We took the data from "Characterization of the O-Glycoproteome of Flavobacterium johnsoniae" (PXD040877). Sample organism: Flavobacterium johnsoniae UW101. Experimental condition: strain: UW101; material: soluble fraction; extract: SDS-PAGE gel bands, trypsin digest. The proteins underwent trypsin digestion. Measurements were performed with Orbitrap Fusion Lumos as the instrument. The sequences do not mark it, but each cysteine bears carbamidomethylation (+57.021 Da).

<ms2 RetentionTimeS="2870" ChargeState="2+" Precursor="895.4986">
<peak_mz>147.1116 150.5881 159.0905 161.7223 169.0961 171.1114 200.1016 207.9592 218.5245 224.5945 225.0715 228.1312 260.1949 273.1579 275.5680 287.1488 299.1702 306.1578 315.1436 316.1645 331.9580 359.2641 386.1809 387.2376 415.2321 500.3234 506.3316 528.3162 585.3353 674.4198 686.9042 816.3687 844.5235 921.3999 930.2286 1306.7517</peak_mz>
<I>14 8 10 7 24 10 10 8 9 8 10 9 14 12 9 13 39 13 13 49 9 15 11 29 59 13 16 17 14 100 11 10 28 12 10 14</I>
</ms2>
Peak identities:
y1 147.1116
immonium W 159.0905
b2 171.1114
y2 260.1949
b3 299.1702
int. PAF 316.1645
y3 359.2641
int. AQW 386.1809
int. PAFV 415.2321
y4 506.3316
int. PAFVL 528.3162
y6 674.4198
b7-NH3 816.3687
y8 844.5235
Putative IDs:
* VAQWFNSLGIPAFVLK (very strong, 99%)
Formula: C88H132N20O20; Calculated monoisotopic mass: 1788.9927 Da; Share of listed intensity explained: 60%; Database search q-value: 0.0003; Protein's organism: Flavobacterium johnsoniae; Order not shown by the fragments: V1-A2, W4-L8, G9-I10, P11-A12